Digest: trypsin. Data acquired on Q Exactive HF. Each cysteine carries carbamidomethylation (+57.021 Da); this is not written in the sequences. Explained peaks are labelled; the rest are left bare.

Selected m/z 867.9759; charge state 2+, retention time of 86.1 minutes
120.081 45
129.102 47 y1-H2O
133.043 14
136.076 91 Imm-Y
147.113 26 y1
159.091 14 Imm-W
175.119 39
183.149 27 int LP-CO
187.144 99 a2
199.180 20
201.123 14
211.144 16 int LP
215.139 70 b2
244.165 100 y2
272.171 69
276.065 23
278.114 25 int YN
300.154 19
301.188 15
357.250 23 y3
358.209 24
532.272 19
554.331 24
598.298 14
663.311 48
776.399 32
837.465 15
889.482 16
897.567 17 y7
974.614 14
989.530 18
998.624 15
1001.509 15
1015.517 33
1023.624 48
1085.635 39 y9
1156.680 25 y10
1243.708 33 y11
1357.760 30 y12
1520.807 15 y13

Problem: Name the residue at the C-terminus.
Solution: Lysine, symbol K.

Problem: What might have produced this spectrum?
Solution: TLYNSASTWLQLLPK
Confidence: confident, 99%